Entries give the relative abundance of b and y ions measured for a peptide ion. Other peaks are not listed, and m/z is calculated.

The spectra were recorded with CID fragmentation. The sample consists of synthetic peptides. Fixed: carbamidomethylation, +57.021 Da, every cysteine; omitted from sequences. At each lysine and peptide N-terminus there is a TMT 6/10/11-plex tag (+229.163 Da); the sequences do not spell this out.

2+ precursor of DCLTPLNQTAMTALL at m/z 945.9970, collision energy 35
618.312	12	b3
619.348	6	y6
719.360	100	b4
720.396	31	y7
816.412	19	b5
848.455	12	y8
929.496	19	b6
1043.539	12	b7
1171.598	12	b8
1172.634	50	y11
1272.646	6	b9
1273.682	12	y12
1343.683	12	b10
1474.723	12	b11

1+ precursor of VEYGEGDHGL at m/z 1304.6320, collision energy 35
458.281	5	b2
621.345	6	b3
678.366	5	b4
684.295	3	y7
807.409	18	b5
847.358	9	y8
864.430	5	b6
976.401	8	y9
979.457	100	b7
1116.516	26	b8
1173.537	12	b9

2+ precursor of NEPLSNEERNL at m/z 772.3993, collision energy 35
246.145	2	y2
344.213	20	b1
402.246	16	y3
473.256	71	b2
487.749	29	y8^2+
531.289	44	y4
536.275	1	y9^2+
570.308	9	b3
649.831	48	b9^2+
660.331	6	y5
683.393	31	b4
706.852	35	b10^2+
861.406	14	y7
884.468	14	b6
974.490	3	y8
1013.510	57	b7
1071.543	100	y9
1142.553	22	b8
1200.585	12	y10

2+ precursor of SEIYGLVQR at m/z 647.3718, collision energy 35
286.679	16	y5^2+
303.178	4	y2
317.202	17	b1
368.211	7	y6^2+
402.246	6	y3
446.245	74	b2
515.330	6	y4
559.329	44	b3
572.352	30	y5
722.392	31	b4
735.415	51	y6
779.414	72	b5
848.499	62	y7
892.498	100	b6
977.541	26	y8
991.566	64	b7
1119.625	36	b8

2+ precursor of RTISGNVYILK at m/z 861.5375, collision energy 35
376.276	100	y1
386.271	12	b1
429.753	5	b6^2+
479.288	7	b7^2+
487.319	5	b2
489.360	79	y2
560.819	27	b8^2+
600.403	7	b3
602.444	55	y3
617.361	50	b9^2+
618.382	4	y9^2+
668.906	4	y10^2+
673.903	21	b10^2+
687.435	9	b4
744.457	5	b5
765.507	50	y4
864.576	4	y5
957.568	21	b7
978.619	4	y6
1035.640	27	y7
1120.631	43	b8
1122.672	27	y8
1233.715	71	b9
1235.756	20	y9
1336.804	43	y10
1346.799	88	b10